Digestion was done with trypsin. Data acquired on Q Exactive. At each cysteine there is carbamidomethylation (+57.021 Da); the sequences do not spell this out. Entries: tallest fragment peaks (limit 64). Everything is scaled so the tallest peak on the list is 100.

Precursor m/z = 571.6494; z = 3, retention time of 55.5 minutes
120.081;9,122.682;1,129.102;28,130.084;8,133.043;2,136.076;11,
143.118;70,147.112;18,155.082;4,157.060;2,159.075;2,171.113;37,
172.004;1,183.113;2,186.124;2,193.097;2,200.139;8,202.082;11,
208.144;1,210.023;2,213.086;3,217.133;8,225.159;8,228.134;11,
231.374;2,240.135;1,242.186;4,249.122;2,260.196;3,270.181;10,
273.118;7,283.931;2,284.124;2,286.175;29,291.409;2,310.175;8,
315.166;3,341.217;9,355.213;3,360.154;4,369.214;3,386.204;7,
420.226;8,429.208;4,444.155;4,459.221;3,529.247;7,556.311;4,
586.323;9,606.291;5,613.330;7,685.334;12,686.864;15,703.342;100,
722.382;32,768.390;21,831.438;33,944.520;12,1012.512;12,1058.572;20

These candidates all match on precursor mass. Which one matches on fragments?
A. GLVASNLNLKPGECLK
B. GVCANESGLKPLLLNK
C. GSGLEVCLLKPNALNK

Answer: A
The matched b and y ions number 14 for A, 1 for B and 3 for C.

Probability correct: 0.99
Explained peaks: 129.10 (y1-H2O) | 130.08 (y1-NH3) | 133.04 (imm(C(cam))) | 143.12 (a2) | 147.11 (y1) | 155.08 (int PG) | 159.08 (int AS) | 171.11 (b2) | 200.14 (int NL-CO) | 202.08 (int SN) | 228.13 (int NL) | 242.19 (a3) | 260.20 (y2) | 270.18 (b3) | 273.12 (int ASN) | 284.12 (int PGE) | 315.17 (int SNL) | 341.22 (b4) | 386.20 (int ASNL) | 420.23 (y3) | 429.21 (int SNLN) | 444.16 (int PGEC) | 586.32 (y10++) | 606.29 (y5) | 685.33 (y6-H2O) | 686.86 (y12++) | 703.34 (y6) | 722.38 (y13++) | 831.44 (y7) | 944.52 (y8) | 1058.57 (y9)